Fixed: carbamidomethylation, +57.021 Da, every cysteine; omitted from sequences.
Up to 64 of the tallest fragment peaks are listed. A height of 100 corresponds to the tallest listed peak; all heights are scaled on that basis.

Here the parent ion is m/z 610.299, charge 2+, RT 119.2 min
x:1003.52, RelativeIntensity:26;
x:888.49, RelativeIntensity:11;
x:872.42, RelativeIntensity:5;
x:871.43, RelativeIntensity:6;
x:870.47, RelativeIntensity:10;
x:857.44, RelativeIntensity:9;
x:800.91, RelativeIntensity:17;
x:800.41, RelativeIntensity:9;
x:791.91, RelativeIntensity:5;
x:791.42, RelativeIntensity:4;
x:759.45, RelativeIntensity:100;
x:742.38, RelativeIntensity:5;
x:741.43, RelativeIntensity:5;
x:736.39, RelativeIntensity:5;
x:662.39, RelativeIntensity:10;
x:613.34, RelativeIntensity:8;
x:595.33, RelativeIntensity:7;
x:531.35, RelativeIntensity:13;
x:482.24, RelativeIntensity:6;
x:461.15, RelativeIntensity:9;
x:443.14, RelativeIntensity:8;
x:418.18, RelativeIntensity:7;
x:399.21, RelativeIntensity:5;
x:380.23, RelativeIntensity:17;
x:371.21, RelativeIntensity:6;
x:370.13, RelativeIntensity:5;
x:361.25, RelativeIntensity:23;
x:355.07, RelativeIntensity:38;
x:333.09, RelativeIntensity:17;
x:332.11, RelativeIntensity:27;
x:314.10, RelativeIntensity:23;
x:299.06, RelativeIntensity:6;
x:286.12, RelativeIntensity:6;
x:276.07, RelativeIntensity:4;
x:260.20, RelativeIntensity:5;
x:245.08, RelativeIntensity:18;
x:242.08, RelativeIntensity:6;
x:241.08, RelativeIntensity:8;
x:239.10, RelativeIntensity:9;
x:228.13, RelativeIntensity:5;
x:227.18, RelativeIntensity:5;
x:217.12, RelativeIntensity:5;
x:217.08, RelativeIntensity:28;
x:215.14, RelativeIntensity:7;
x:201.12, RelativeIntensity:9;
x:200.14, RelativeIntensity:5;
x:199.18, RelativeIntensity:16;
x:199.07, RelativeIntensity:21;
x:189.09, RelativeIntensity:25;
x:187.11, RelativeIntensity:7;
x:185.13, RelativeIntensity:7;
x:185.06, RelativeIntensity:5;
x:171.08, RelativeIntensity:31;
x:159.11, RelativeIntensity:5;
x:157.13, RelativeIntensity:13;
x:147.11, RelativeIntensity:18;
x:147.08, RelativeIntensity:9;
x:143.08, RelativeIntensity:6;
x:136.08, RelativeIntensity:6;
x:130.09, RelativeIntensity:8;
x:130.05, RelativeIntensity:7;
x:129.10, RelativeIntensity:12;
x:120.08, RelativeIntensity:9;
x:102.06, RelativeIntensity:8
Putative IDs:
* N[Deamidated]TDEPMGITLK (0.99)
Theoretical neutral mass: 1218.5802 Da; Share of listed intensity explained: 58%; Protein's organism: Homo sapiens; Measured neutral mass: 1218.583 Da
Annotated peaks: 102.06 imm E; 129.10 y1-H2O; 130.09 y1-NH3; 147.11 y1; 189.09 a2; 199.07 b2-H2O; 215.14 internal IT; 217.08 b2; 245.08 internal DE; 260.20 y2; 286.12 internal PMG; 314.10 b3-H2O; 332.11 b3; 361.25 y3; 380.23 y7^2; 399.21 internal PMGI; 443.14 b4-H2O; 461.15 b4; 531.35 y5; 613.34 internal PMGITL; 662.39 y6; 741.43 y7-H2O; 759.45 y7; 870.47 y8-H2O; 888.49 y8; 1003.52 y9

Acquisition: Sample organism: Homo sapiens. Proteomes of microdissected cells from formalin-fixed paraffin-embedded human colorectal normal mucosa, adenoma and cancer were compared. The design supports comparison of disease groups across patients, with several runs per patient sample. Sample details: material: colorectal tissue, microdissected cells (FFPE); clinical group: adenoma. Protease: trypsin. Fragmentation: HCD.